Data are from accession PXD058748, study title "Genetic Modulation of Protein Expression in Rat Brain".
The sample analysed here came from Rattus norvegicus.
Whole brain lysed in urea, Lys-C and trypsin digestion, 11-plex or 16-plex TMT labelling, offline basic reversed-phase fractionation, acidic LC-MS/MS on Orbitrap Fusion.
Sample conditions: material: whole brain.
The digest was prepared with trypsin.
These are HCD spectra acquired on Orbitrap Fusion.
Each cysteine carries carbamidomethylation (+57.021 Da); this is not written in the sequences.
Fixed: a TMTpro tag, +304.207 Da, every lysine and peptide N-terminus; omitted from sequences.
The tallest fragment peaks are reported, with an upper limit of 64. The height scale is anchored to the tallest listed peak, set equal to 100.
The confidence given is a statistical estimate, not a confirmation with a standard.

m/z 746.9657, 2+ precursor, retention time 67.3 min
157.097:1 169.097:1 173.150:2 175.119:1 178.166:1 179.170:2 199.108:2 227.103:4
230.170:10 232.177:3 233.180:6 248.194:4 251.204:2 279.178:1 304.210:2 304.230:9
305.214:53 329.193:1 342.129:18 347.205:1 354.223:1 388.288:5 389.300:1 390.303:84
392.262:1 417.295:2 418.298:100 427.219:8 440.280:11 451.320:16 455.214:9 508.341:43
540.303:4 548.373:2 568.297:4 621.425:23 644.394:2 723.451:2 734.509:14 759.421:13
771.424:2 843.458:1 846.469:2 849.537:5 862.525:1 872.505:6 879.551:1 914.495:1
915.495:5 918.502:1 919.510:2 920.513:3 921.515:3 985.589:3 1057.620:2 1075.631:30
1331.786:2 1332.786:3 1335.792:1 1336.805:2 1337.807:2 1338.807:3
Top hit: IPEDILGK
Estimated confidence: 0.50
Close rivals: LPEDILGK (prob. 0.50)
The sequence fits with Ile and with Leu.
Peak annotations, taking the likeliest candidate:
| m/z | ion |
|---|---|
| 199.108 | internal PE-CO |
| 227.103 | internal PE |
| 305.214 | whole tag |
| 342.129 | internal PED |
| 390.303 | a1+ |
| 418.298 | b1+ |
| 451.320 | y1+ |
| 455.214 | internal PEDI |
| 508.341 | y2+ |
| 568.297 | internal PEDIL |
| 621.425 | y3+ |
| 644.394 | b3+ |
| 734.509 | y4+ |
| 759.421 | b4+ |
| 849.537 | y5+ |
| 872.505 | b5+ |
| 985.589 | b6+ |
| 1057.620 | y7-H2O+ |
| 1075.631 | y7+ |